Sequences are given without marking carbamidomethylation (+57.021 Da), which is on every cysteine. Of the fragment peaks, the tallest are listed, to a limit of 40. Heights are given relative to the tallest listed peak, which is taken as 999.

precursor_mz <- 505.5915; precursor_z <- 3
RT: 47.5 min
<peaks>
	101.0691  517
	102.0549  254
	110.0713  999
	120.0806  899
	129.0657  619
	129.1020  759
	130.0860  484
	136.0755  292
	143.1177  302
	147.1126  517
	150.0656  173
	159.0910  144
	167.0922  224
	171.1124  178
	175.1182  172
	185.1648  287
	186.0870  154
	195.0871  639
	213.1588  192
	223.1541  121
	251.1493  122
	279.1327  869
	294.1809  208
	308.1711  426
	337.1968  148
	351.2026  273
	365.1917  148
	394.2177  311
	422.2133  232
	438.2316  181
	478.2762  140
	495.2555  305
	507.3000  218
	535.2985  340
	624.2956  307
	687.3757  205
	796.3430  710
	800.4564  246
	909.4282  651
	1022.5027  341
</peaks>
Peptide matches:
1. AGGLGHLIGDEGSGFK | 99%
Mods: none; Elemental formula: C66H103N19O22; Mass error: +0.1 ppm; Bonds covered: 10 of 15; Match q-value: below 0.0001; Protein match: ATPase BadF/BadG/BcrA/BcrD type domain-containing protein (HMPREF9195_01517, A0AA87TG50); Location: 141-156; Measured neutral mass: 1513.753 Da; Order taken from the database: A1-G2, L4-L7, G9-D10
Ion assignments: {"immonium H": 110.0713, "immonium F": 120.0806, "y1-H2O": 129.1020, "y8": 796.3430, "y9": 909.4282, "internal GH": 195.0871, "b2": 129.0657, "a2": 101.0691, "y1": 147.1126, "y1-NH3": 130.0860, "internal LGH": 308.1711, "y6": 624.2956, "y5": 495.2555, "internal GL-CO": 143.1177, "y3": 351.2026, "immonium E": 102.0549, "internal GH-CO": 167.0922, "y2": 294.1809, "y4": 438.2316, "internal GL": 171.1124, "b3": 186.0870, "internal GLGH": 365.1917, "internal HL": 251.1493, "internal HL-CO": 223.1541}

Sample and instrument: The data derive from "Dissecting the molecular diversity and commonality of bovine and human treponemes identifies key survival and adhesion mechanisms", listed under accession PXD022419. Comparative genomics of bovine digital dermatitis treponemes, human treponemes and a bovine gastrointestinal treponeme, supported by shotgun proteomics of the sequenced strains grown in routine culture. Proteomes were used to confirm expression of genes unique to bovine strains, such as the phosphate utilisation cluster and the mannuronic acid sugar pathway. Sample details: material: cell pellet. The digestion used trypsin. The instrument was Q Exactive.